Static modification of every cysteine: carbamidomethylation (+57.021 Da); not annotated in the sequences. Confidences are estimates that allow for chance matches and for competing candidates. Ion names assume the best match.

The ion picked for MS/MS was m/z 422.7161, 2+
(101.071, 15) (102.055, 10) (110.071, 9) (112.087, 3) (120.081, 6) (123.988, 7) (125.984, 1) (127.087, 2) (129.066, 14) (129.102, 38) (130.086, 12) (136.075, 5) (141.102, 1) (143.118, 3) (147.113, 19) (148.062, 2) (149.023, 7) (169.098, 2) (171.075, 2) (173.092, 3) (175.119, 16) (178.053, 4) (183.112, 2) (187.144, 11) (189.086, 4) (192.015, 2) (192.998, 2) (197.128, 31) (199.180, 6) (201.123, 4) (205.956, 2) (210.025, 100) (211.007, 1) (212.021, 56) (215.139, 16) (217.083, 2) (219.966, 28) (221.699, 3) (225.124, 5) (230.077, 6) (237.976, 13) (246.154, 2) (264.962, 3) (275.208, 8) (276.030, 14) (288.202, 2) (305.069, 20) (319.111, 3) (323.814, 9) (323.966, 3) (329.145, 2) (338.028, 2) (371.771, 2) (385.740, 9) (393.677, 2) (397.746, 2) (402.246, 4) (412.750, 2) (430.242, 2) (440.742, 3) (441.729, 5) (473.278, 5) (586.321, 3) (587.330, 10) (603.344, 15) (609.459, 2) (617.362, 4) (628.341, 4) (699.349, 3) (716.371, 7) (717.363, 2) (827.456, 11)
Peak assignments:
175.119 → y1 +R
288.202 → y2 +I
402.246 → y3 +N
473.278 → y4 +A
587.330 → y5 +N
716.371 → y6 +E
129.066 → b2 +GA
699.349 → y6-NH3
101.071 → a2
102.055 → imm. E
112.087 → imm. R-NH3
Interpretation: GAENANIR
Match confidence: very likely
Mods: none; Elemental formula: C33H57N13O13; Calculated monoisotopic mass: 843.4199 Da; Error: -2.6 ppm; Explained intensity: 14%; Cleavages seen: 6 of 7; Measured neutral mass: 843.418 Da; Residues whose order the peaks leave open: G1-A2

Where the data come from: The sample was digested using trypsin. Spectrometer: Orbitrap Fusion. Fragment peaks have been charge-reduced to 1+ wherever their charge could be determined.